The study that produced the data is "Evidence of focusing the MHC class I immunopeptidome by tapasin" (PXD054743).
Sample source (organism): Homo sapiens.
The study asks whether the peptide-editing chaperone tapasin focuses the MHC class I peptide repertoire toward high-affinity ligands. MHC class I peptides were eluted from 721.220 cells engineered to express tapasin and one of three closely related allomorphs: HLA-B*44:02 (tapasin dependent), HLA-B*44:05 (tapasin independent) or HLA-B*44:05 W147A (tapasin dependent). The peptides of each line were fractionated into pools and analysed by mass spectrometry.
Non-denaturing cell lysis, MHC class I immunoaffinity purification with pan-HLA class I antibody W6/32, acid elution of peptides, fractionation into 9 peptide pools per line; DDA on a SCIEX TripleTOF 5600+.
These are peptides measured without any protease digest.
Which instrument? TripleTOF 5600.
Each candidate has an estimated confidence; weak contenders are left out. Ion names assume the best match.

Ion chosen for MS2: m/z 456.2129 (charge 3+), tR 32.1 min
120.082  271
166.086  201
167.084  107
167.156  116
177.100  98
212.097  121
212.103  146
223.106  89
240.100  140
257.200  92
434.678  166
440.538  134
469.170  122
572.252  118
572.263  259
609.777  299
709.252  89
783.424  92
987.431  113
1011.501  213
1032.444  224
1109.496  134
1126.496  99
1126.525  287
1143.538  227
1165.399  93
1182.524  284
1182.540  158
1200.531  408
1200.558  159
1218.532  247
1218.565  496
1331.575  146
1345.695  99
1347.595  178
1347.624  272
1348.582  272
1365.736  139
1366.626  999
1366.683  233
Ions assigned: y9 = 1126.525, Imm-F = 120.082, y8 = 1011.501, y1 = 166.086, y9-NH3 = 1109.496, b9-H2O = 1126.496, y2 = 223.106
Candidates: {"[-17.0265]-QEDNNERFKGF": "90%"}
Modifications: cyclisation to pyroglutamate on the N-terminus
Calculated mass: 1365.5949 Da
Precursor mass error: +16.0 ppm
Share of listed intensity explained: 16%
Bond coverage: 4 of 10
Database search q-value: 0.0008
Taxon: Homo sapiens
Precursor neutral mass: 1365.617 Da